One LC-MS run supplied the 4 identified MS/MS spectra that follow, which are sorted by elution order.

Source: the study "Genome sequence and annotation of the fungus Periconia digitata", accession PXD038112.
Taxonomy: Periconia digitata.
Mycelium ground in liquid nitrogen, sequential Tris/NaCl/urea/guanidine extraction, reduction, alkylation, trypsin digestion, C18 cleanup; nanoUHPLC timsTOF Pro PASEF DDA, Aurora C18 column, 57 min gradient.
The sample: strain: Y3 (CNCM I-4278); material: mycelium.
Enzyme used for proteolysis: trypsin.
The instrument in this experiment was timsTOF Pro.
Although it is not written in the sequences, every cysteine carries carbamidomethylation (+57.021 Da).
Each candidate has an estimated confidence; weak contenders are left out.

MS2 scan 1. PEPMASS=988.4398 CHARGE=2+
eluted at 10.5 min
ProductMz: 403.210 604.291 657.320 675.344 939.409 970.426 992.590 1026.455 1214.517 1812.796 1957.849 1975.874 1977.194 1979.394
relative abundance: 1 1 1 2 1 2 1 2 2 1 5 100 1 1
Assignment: TGTATATASSTSTSSSSSPMR [fairly confident]
Calculated mass: 1974.8800 Da
Identified fragments: 403.210: y_3, 604.291: b_7, 657.320: b_8-18, 675.344: b_8, 939.409: y_9, 1026.455: y_10, 1214.517: y_12, 1975.874: parent

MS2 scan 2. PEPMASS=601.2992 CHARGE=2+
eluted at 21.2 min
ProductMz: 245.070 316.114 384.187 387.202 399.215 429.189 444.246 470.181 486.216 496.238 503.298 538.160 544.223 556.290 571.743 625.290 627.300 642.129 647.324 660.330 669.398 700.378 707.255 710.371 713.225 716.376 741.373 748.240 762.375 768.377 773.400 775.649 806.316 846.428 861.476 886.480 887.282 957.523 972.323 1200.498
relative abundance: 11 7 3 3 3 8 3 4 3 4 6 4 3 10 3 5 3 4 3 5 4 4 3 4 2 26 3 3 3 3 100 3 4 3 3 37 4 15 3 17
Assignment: DEALGPEITEK [fairly confident]
Calculated mass: 1200.5874 Da
Identified fragments: 316.114: b_3, 387.202: y_7^2, 429.189: b_4, 486.216: b_5, 716.376: y_6, 773.400: y_7, 886.480: y_8, 957.523: y_9

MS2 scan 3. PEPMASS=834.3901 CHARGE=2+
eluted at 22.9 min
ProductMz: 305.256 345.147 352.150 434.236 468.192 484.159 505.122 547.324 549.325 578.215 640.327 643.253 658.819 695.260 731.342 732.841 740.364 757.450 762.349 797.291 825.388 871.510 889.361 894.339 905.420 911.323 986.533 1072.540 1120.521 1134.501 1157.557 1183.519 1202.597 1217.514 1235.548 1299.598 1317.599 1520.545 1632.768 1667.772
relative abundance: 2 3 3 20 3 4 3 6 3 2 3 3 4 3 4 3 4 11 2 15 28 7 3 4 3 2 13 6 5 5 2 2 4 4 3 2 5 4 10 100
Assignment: STYNESDNPLISTAR [confident]
Calculated mass: 1666.7798 Da
Identified fragments: 352.150: b_3, 434.236: y_4, 547.324: y_5, 578.215: b_5-17, 658.819: y_12^2, 731.342: y_13-18^2, 740.364: y_13^2, 757.450: y_7, 797.291: b_7, 825.388: parent-18^2, 871.510: y_8, 911.323: b_8, 986.533: y_9, 1202.597: y_11, 1217.514: b_11-17, 1299.598: y_12-17

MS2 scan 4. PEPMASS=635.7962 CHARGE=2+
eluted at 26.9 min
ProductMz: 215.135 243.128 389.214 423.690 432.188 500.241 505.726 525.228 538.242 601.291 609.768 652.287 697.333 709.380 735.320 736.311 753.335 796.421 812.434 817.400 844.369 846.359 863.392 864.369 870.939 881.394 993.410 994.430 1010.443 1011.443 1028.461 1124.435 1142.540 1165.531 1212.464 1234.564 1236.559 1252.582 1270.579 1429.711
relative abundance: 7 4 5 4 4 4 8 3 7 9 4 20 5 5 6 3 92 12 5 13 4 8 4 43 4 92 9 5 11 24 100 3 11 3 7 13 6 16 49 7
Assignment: ELFQTNEFDK [confident]
Calculated mass: 1269.5877 Da
Identified fragments: 215.135: a_2, 243.128: b_2, 389.214: int LFQ, 500.241: b_4-18, 505.726: y_8-18^2, 538.242: y_4, 601.291: b_5-18, 652.287: y_5, 735.320: y_6-18, 736.311: y_6-17, 753.335: y_6, 844.369: b_7-18, 863.392: y_7-18, 864.369: y_7-17, 881.394: y_7, 1010.443: y_8-18, 1011.443: y_8-17, 1028.461: y_8, 1270.579: parent